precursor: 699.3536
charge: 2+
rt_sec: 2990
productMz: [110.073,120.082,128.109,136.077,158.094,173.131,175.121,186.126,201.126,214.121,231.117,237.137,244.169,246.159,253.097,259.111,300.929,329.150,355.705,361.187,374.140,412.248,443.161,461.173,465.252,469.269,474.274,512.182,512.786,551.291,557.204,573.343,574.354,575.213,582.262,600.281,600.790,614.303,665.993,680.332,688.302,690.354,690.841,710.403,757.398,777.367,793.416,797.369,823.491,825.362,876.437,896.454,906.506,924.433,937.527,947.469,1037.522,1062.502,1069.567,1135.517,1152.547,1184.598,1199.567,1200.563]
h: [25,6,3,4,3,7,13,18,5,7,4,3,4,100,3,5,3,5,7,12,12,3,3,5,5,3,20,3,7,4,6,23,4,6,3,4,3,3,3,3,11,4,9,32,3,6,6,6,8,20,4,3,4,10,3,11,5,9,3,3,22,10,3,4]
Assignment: (-17.03)-QFDSNLHVIDAR (prob. 99%)
Chemical formula: C61H92N18O20
Theoretical neutral mass: 1396.6735 Da
Precursor error: +13.7 ppm
Backbone bonds with an ion: 10 of 11
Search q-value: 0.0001
Measured neutral mass: 1396.693 Da
Residues the ladder does not order: Q1-F2
Matched peaks: immonium H (110.073), immonium F (120.082), y1-NH3 (158.094), y1 (175.121), a2 (231.117), int(HV) (237.137), y2 (246.159), b2 (259.111), y6^2 (355.705), y3 (361.187), b3 (374.140), y7^2 (412.248), b4-H2O (443.161), b4 (461.173), int(HVID) (465.252), y8^2 (469.269), y4 (474.274), y9^2 (512.786), b5-H2O (557.204), y5 (573.343), b5 (575.213), b6 (688.302), prec-H2O^2 (690.354), prec-NH3^2 (690.841), y6 (710.403), a7 (797.369), y7 (823.491), b7 (825.362), b8 (924.433), y8 (937.527), b9 (1037.522), b10-NH3 (1135.517), b10 (1152.547)
Probable second peptide in the scan: NVDYLIEYGSPK (2+, m/z 699.36): b2 (214.121), y2 (244.169), b3 (329.150), y5 (551.291), y6 (680.332), y7 (793.416), y8 (906.506), y9 (1069.567), y10 (1184.598)

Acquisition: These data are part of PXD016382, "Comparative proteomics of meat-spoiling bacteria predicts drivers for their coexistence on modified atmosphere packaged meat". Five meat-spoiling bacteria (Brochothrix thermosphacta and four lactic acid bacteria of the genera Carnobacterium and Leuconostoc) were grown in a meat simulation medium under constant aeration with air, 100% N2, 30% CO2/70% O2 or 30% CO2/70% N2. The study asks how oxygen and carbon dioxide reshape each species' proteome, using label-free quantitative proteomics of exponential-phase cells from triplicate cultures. Experimental condition: material: bacterial cells; medium: meat simulation medium; time: exponential growth phase. Cleaved with trypsin. MS/MS on Q Exactive HF-X, fragmentation by HCD.